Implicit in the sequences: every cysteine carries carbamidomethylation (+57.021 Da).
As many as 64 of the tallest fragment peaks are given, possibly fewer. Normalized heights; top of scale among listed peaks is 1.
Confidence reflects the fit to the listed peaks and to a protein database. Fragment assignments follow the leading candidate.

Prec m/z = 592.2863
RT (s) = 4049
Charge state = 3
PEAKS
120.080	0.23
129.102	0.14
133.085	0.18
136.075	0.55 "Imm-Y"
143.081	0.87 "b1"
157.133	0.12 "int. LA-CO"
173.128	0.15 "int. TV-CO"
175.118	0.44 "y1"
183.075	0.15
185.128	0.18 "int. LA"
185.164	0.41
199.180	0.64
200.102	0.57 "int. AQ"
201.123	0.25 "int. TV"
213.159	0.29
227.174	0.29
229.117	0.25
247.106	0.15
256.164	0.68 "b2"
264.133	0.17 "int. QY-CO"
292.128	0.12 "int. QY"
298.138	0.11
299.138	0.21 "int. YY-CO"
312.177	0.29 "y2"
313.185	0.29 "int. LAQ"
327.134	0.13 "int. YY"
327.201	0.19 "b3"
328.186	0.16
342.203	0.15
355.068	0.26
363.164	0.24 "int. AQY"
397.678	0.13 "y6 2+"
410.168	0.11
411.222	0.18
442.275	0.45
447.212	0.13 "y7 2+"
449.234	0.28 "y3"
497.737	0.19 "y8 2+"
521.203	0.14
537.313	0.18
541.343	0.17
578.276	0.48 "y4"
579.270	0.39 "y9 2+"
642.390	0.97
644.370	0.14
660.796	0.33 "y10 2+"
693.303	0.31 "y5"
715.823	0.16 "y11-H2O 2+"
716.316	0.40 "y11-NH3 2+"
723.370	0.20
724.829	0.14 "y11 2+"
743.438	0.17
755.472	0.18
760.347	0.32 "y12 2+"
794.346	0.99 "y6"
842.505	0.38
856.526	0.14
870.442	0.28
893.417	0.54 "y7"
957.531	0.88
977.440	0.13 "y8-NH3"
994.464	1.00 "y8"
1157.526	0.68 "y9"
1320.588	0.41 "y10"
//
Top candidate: [Carbamyl]-VLAQYYTVTDEHHR
Confidence in the match: very high
Lower-ranked matches: none found
Modifications: carbamylation on the N-terminus | Monoisotopic mass: 1773.8434 Da | Explained intensity: 61% | Bond coverage: 13 of 13 | From protein: Cell growth-regulating nucleolar protein (LYAR, Q9NX58) | Species: Homo sapiens | Measured neutral mass: 1773.837 Da | Residues the ladder does not order: none

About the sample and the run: Organism(s): Homo sapiens. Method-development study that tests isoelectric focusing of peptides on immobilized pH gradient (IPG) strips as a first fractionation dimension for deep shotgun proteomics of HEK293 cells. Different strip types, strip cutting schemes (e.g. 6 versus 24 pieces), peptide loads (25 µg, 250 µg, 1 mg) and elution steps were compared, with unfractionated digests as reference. Conditions of this sample: run type: fraction series; strain: HEK293; material: cells; dose: 1 mg peptide; fraction: 03. enzyme=trypsin. Precursors were fragmented using HCD.